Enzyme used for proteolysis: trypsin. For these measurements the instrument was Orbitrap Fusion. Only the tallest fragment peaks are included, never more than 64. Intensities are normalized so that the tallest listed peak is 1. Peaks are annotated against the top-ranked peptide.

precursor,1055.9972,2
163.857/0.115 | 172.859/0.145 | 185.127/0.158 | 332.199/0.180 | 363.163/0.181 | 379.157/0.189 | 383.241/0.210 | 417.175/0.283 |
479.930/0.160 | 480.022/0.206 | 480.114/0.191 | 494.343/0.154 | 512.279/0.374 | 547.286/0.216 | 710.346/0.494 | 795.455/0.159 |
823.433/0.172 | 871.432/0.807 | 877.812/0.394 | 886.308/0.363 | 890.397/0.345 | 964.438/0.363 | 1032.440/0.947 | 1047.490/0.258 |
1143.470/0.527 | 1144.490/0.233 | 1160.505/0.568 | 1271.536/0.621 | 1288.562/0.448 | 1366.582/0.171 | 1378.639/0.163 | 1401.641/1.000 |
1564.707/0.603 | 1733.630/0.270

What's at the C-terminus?
K, lysine.

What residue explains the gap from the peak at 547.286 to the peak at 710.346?
Measured gap 163.060 versus residue mass 163.063: a match to tyrosine (Y).

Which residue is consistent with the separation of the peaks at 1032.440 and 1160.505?
The gap amounts to 128.065; the matching residue is glutamine (Q) at residue mass 128.059.

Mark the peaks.
383.241 is y3 +HVK; 512.279 is y4 +E; 871.432 is y7 +PFD; 1032.440 is y8 +C[+58.0055]; 1160.505 is y9 +Q; 1288.562 is y10 +Q; 1401.641 is y11 +L; 1564.707 is y12 +Y; 890.397 is y14^2 +SQ; 185.127 is b2 +IA; 332.199 is b3 +F; 547.286 is b5 +SQ; 710.346 is b6 +Y; 823.433 is b7 +L; 1143.470 is y9-NH3; 1271.536 is y10-NH3; 1047.490 is prec-NH3^2; 363.163 is int. FSQ

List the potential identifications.
IAFSQYLQQC[+58.0055]PFDEHVK
ID confidence: very strong, 99%
Other possibilities: none in contention

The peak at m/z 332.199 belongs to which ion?
The ion b3 gives the peak at m/z 332.199; it corresponds to the first 3 residues (IAF), charge 1+.

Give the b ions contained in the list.
b2, b3, b5, b6 and b7.

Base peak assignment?
The signal at m/z 1401.641 is annotated y11: the last 11 residues (LQQCPFDEHVK), charge 1+.